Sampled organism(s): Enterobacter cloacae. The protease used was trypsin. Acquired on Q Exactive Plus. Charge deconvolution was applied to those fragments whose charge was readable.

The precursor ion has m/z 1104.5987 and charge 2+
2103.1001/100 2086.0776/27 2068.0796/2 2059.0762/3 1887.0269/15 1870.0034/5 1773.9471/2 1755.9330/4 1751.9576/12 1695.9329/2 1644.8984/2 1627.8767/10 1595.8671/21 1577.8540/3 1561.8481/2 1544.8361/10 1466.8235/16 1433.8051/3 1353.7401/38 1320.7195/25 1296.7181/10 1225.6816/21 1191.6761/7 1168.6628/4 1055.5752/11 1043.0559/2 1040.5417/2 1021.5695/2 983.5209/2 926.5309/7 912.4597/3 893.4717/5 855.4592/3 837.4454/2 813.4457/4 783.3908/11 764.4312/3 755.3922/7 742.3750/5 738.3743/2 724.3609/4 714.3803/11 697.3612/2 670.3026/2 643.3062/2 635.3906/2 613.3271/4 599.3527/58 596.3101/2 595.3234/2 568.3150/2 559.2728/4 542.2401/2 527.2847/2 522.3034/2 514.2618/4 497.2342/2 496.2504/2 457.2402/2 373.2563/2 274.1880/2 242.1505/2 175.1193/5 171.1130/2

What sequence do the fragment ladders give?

The precursor, m/z 1104.5987 with charge state 2+, has neutral mass 2207.183 Da.

y series, read from the C-terminus, beginning at water plus a proton (19.018):
y1 175.1193: +156.1015 = R
y2 274.1880: +99.0687 = V
y3 373.2563: +99.0683 = V
y5 599.3527: +226.0964 = maybe E + P; order not shown
y6 714.3803: +115.0276 = D
y7 813.4457: +99.0654 = V
y8 926.5309: +113.0852 = L/I
y9 1055.5752: +129.0443 = E
y10 1168.6628: +113.0876 = L/I
y11 1225.6816: +57.0188 = G
y12 1296.7181: +71.0365 = A
y13 1353.7401: +57.0220 = G
y14 1466.8235: +113.0834 = L/I
y15 1595.8671: +129.0436 = E
y ion 1751.9576: +156.0905 = maybe R, or G + V; order not shown
From the last y ion to the whole peptide (MH+): 456.23 = an open gap

b series, N-terminal end first, starting from the mass of a proton (1.007):
b2 171.1130: +170.1057 = maybe A + V, or G + L/I; order not shown
b3 242.1505: +71.0375 = A
b5 457.2402: +215.0897 = maybe N + T, or Q + S; order not shown
b6 514.2618: +57.0216 = G
b7 613.3271: +99.0653 = V
b8 742.3750: +129.0479 = E
b9 855.4592: +113.0842 = L/I
b ion 983.5209: +128.0617 = maybe Q, or A + G; order not shown
b ion 1040.5417: +57.0208 = G

Result: <gap 170.1057>A<gap 215.0897>GVELGAGLELVD<gap 226.0964>VVR, incomplete where a mass is shown. Leu and Ile weigh the same, so both are written L.

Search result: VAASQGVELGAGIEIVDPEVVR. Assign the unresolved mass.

170.1057 Da is VA, whose residues add up to 170.106.
215.0897 Da is SQ, whose residues add up to 215.091.
226.0964 Da is PE, whose residues add up to 226.095.
Whole peptide: calculated 2207.180 Da, measured 2207.183.

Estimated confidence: 99%
What each peak is: 175.1193 = y1; 274.1880 = y2; 373.2563 = y3; 599.3527 = y5; 714.3803 = y6; 813.4457 = y7; 926.5309 = y8; 1055.5752 = y9; 1168.6628 = y10; 1225.6816 = y11; 1296.7181 = y12; 1353.7401 = y13; 1466.8235 = y14; 1595.8671 = y15; 1751.9576 = y17; 171.1130 = b2; 242.1505 = b3; 457.2402 = b5; 514.2618 = b6; 613.3271 = b7; 742.3750 = b8; 855.4592 = b9; 983.5209 = b11; 1040.5417 = b12; 1577.8540 = y15-H2O; 496.2504 = b6-H2O; 497.2342 = b6-NH3; 595.3234 = b7-H2O; 596.3101 = b7-NH3; 724.3609 = b8-H2O; 837.4454 = b9-H2O